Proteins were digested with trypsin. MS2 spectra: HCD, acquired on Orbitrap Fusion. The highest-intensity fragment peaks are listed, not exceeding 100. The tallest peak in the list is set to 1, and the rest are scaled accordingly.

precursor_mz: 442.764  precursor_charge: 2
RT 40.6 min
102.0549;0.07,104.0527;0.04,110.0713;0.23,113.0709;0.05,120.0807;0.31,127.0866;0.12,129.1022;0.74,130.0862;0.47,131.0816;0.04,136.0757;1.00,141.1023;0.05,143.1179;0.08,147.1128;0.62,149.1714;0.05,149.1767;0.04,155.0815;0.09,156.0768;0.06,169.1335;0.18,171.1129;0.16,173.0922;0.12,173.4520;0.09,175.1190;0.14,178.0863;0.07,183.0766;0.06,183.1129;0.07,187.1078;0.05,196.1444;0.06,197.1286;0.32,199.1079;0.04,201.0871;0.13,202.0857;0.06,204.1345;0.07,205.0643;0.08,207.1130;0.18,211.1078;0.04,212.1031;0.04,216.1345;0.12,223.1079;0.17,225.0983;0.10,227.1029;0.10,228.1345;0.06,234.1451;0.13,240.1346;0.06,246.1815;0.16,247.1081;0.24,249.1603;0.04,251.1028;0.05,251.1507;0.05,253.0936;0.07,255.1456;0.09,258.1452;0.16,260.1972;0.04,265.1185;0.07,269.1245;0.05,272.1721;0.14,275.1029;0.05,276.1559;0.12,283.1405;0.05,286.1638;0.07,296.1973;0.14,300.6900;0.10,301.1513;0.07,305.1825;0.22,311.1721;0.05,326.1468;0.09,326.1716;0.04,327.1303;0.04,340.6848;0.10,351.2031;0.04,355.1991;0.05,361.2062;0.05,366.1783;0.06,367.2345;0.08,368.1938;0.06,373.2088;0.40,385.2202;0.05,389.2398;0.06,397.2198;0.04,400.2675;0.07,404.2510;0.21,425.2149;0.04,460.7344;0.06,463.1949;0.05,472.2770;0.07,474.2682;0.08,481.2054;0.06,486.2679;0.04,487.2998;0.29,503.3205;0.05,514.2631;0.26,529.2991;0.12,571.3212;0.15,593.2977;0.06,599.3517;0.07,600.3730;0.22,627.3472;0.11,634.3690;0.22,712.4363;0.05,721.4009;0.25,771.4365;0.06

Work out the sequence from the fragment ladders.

For the precursor at m/z 442.764 in charge state 2+, the neutral mass is 883.513 Da.

y series read C-terminus first; origin at water plus a proton (19.018):
y1 147.1128: +128.0950 = K
y2 234.1451: +87.0323 = S
y3 305.1825: +71.0374 = A
y4 404.2510: +99.0685 = V
y5 503.3205: +99.0695 = V
y6 600.3730: +97.0525 = P
y8 771.4365: +171.0635 = maybe G + N; order not shown
From the last y ion up to MH+: 113.08 = L/I

What the steps support is L(171.0635 Da)PVVASK; they leave the rest open. Mass does not tell L from I, so L stands for either.

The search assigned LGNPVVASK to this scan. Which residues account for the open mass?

171.0635 Da is GN, whose residues add up to 171.064.
Calculated mass 883.513 Da; observed 883.513 Da.

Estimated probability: 99%
Peak labels: 129.1022 -> y1-18, 147.1128 -> y1, 130.0862 -> y1-17, 305.1825 -> y3, 600.3730 -> y6, 404.2510 -> y4, 171.1129 -> b2, 258.1452 -> internal-VAS, 296.1973 -> internal-PVV, 234.1451 -> y2, 216.1345 -> y2-18, 300.6900 -> y6^2, 367.2345 -> internal-PVVA, 143.1179 -> a2, 368.1938 -> internal-GNPV, 240.1346 -> internal-VAS-18, 771.4365 -> y8, 311.1721 -> internal-NPV, 503.3205 -> y5, 269.1245 -> internal-GNP